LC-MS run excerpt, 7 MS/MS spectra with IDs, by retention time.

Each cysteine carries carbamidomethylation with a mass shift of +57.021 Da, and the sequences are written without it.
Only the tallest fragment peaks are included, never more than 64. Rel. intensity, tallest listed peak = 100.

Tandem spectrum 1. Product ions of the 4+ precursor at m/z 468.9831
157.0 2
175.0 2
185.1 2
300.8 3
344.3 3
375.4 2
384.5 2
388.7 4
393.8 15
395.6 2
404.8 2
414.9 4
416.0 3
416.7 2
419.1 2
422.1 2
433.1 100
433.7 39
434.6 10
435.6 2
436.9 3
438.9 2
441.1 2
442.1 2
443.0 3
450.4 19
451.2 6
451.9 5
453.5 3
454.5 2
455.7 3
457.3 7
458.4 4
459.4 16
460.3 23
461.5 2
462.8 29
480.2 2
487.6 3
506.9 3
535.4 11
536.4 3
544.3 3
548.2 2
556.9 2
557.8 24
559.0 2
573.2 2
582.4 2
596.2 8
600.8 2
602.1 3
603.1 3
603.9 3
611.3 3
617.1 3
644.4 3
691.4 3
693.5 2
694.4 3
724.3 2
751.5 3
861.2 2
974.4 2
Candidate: SDGHEDYGLLVSEPARK, probability 99%
Ions assigned: y8^2+ at 450.4, y9^2+ at 506.9, y11^2+ at 617.1, y15^3+ at 557.8, y16^3+ at 596.2, b9 at 974.4, b10^2+ at 544.3, b2-18 at 185.1, y7^2+ or b7-18^2+ at 393.8, y10^2+ or b10-18^2+ at 535.4

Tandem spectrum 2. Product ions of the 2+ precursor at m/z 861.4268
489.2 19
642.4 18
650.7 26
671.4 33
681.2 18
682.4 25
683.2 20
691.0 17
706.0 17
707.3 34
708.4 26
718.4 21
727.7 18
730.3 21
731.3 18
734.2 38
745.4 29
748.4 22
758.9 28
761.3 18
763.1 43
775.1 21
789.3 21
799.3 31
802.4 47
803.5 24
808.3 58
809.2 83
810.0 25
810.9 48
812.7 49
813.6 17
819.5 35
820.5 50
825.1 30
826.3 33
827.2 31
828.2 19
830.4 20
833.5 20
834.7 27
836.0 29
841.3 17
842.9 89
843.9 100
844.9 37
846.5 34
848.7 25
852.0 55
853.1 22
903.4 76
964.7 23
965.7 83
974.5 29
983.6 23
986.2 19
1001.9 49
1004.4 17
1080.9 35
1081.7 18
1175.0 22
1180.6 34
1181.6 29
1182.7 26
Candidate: ENVEYIAGGATQNSIR, probability 90%
Ions assigned: y4 at 489.2, y6 at 718.4, y7 at 789.3, y8 at 846.5, y9 at 903.4, y10 at 974.5, b6 at 748.4, b7 at 819.5, b10 at 1004.4, b6-18 at 730.3, b7-17 at 802.4, b7-17 M+1 at 803.5

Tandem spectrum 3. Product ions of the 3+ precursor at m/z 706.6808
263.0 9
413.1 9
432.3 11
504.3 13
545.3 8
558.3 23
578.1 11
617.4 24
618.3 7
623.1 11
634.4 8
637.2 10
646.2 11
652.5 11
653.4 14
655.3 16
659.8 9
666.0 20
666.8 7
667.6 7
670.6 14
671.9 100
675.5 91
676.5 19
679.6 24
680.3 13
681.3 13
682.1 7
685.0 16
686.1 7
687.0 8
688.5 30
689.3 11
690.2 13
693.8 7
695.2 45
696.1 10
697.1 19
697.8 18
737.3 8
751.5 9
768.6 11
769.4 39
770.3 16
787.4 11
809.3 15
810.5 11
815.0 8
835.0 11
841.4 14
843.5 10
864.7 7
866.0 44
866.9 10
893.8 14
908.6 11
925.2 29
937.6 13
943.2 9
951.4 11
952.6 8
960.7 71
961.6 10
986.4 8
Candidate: YTEEFVPADEGAYTIVVSK, probability 90%
Ions assigned: y4 at 432.3, y5 at 545.3, y7 at 809.3, y13^2+ at 675.5, b6 at 769.4, b12^2+ at 655.3, b14^2+ at 787.4, b16^2+ at 893.8, b17^2+ at 943.2, b18^2+ at 986.4, y6 or b12-18^2+ at 646.2, y9 or b8 at 937.6, b6 M+1 at 770.3

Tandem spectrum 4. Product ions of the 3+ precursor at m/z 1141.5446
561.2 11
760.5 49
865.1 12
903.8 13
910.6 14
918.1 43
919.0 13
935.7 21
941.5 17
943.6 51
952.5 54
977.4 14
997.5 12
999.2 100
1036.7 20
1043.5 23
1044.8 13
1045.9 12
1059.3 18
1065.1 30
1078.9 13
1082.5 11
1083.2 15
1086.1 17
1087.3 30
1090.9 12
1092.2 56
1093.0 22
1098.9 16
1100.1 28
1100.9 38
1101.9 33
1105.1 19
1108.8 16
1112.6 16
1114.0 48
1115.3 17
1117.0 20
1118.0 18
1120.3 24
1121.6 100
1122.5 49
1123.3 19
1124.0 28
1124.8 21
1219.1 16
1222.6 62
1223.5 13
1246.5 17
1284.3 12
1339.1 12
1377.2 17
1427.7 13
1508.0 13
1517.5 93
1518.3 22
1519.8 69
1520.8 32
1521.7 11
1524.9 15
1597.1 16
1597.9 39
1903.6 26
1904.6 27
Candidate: TQCPATSDFELSHSQTLPSITPPGSYTIQMK, probability 90%
Ions assigned: y10 at 1121.6, y11 at 1222.6, y14 at 1519.8, y14^2+ at 760.5, y19^2+ at 1043.5, y20^2+ at 1087.3, y24^2+ at 1339.1, y28^2+ at 1517.5, y29^2+ at 1597.1, b17^2+ at 952.5, b19^2+ at 1044.8, b20^2+ at 1100.9, b10-17 at 1120.3, b17-18^2+ at 943.6, b20-18^2+ at 1092.2, y10 M+1 at 1122.5, y11 M+1 at 1223.5, y14 M+1 at 1520.8

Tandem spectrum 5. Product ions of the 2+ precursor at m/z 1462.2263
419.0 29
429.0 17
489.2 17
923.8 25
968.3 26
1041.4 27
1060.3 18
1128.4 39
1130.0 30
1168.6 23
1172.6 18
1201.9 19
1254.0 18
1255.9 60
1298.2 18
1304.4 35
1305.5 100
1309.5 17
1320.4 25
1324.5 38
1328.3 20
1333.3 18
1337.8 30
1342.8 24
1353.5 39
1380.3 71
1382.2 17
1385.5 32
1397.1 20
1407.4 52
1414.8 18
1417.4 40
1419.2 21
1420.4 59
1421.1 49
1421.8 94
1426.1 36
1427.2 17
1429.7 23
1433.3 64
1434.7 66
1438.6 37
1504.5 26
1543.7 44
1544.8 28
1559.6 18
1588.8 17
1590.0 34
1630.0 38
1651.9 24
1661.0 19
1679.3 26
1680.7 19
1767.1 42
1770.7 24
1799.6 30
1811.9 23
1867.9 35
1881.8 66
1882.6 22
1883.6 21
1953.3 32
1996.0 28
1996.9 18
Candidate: SLLVWDLTNPIQATQDSSSEYGVPFR, probability 90%
Ions assigned: y3 at 419.0, y9 at 1041.4, y10 at 1128.4, y14 at 1543.7, y17 at 1881.8, y18 at 1996.0, y22^2+ at 1255.9, y23^2+ at 1305.5, b15 at 1680.7, b13-17 at 1434.7, y14 M+1 at 1544.8, y17 M+1 at 1882.6, y18 M+1 at 1996.9

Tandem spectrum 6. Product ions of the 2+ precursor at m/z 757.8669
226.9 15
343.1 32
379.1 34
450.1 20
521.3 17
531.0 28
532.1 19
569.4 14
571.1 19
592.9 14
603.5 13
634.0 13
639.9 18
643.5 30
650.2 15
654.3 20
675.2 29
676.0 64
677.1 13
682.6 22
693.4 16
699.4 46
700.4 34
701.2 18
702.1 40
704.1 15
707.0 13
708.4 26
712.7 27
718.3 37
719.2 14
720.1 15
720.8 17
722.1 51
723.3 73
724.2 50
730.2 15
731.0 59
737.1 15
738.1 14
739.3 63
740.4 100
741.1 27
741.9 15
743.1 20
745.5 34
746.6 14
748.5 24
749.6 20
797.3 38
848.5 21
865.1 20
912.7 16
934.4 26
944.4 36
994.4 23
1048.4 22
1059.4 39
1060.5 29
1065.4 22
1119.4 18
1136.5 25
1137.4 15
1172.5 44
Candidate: DNILDFFEAAGFR, probability 99%
Ions assigned: y3 at 379.1, y4 at 450.1, y6 at 650.2, y7 at 797.3, y8 at 944.4, y9 at 1059.4, y10 at 1172.5, y11^2+ at 643.5, b3 at 343.1, b5 at 571.1, b6 at 718.3, b8 at 994.4, b9 at 1065.4, b10 at 1136.5, b9-17 at 1048.4, b10-17 at 1119.4, y5 or y9-18^2+ at 521.3, b6 M+1 at 719.2, y9 M+1 at 1060.5, b10 M+1 at 1137.4

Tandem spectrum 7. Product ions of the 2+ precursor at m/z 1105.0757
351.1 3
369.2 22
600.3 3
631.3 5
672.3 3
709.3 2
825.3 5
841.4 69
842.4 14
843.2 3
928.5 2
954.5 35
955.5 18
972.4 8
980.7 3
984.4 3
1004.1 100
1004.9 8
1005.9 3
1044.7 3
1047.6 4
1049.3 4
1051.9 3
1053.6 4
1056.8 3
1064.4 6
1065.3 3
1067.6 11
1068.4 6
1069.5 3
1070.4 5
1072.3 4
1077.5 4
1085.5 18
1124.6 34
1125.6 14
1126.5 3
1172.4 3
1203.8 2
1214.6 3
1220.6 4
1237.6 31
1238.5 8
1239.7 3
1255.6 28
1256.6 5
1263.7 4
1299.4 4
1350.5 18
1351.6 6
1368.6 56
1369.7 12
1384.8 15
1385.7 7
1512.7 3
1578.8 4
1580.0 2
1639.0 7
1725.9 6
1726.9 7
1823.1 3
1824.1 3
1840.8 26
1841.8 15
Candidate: DSPGGPWQFIGLLPLFDPPR, probability 99%
Ions assigned: y3 at 369.2, y5 at 631.3, y7 at 841.4, y8 at 954.5, y9 at 1067.6, y10 at 1124.6, y11 at 1237.6, y12 at 1384.8, y13 at 1512.7, y18^2+ at 1004.1, y19^2+ at 1047.6, b8 at 825.3, b9 at 972.4, b10 at 1085.5, b12 at 1255.6, b13 at 1368.6, b15 at 1578.8, b16 at 1725.9, b17 at 1840.8, y3-18 at 351.1, y11-17 at 1220.6, b13-18 at 1350.5, y7 M+1 at 842.4, y8 M+1 at 955.5, y10 M+1 at 1125.6, b12 M+1 at 1256.6, b13 M+1 at 1369.7, y12 M+1 at 1385.7, b16 M+1 at 1726.9, b17 M+1 at 1841.8

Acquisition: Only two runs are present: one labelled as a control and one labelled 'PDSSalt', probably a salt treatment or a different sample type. Digested with trypsin. The peptide ions were fragmented by CID. MS2 resolution: low (0.5 m/z tolerance).